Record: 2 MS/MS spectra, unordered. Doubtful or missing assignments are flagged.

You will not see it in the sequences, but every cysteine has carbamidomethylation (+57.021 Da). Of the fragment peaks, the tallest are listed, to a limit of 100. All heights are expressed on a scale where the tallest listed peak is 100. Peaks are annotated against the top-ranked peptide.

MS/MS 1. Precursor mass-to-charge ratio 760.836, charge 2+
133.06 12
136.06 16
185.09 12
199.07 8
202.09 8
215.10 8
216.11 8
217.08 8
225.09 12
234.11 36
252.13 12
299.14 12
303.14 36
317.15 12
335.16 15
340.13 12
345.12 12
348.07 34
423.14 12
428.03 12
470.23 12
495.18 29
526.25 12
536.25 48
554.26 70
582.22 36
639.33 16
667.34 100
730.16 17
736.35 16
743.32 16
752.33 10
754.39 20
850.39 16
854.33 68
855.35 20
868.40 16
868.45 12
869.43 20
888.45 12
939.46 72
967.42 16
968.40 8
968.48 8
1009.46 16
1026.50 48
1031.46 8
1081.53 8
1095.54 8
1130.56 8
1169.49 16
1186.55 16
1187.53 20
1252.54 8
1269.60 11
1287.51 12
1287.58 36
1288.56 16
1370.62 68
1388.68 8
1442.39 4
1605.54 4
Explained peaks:
234.11: y2 +TN
335.16: y3 +T
582.22: y5 +SC
854.33: y8 +SNA
967.42: y9 +I
225.09: b2 +HS
340.13: b3 +D
554.26: b5 +TI
667.34: b6 +I
754.39: b7 +S
939.46: b9 +NA
470.23: b9++
1026.50: b10 +S
1287.58: b12 +CT
317.15: y3-H2O
536.25: b5-H2O
736.35: b7-H2O
850.39: b8-H2O
1009.46: b10-NH3
1169.49: b11-NH3
1370.62: b13-H2O
752.33: precursor-NH3++
Candidate peptides:
#1 HSDTIISNASCTTN	0.99
Mods: only the fixed ones
Explained intensity: 59%
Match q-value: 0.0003

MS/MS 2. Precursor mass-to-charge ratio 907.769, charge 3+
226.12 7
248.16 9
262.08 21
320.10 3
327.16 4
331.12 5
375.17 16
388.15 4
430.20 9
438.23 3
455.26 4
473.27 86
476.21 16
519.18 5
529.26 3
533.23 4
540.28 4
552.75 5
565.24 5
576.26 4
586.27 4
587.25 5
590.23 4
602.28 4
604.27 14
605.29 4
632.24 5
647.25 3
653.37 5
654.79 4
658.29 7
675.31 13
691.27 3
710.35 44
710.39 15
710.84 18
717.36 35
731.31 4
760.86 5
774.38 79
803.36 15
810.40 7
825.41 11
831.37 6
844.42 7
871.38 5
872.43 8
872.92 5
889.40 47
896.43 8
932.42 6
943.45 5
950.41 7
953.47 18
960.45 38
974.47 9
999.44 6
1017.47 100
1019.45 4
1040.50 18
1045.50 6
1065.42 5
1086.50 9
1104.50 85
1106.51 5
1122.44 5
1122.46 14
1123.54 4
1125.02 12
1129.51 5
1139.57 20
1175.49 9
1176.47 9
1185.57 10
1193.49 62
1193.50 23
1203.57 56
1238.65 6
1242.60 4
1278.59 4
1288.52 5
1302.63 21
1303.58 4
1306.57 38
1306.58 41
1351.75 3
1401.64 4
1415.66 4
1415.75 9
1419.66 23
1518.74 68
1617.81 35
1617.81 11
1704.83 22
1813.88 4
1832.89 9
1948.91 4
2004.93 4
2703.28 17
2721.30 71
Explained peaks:
248.16: y2 +TK
473.27: y4 +PQ
717.36: y6 +PM[+15.9949]
774.38: y7 +G
889.40: y8 +D
960.45: y9 +A
1017.47: y10 +G
1104.50: y11 +S
552.75: y11++
1203.57: y12 +V
602.28: y12++
1302.63: y13 +V
950.41: b9
1065.42: b10 +D
1122.46: b11 +G
1193.49: b12 +A
1306.57: b13 +I
1419.66: b14 +L
1518.74: b15 +V
1617.81: b16 +V
1704.83: b17 +S
1832.89: b19 +GA
2004.93: b21 +DG
455.26: y4-H2O
825.41: y8-CH4SO
953.47: y10-CH4SO
999.44: y10-H2O
1040.50: y11-CH4SO
1086.50: y11-H2O
1139.57: y12-CH4SO
1185.57: y12-H2O
1175.49: b12-H2O
1176.47: b12-NH3
1401.64: b14-H2O
2721.30: precursor
331.12: int. SGAD
Candidate peptides:
#1 NMITGAAQM[+31.9898]DGAILVVSGADGPM[+15.9949]PQTK	0.55
#2 NM[+31.9898]ITGAAQMDGAILVVSGADGPM[+15.9949]PQTK	0.30
#3 none of these	0.15

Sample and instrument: Phosphopeptide analysis by LC-MS/MS on a TripleTOF 5600; identification with Mascot and label-free quantification with Skyline. The protease used was trypsin. The instrument in this experiment was TripleTOF 5600.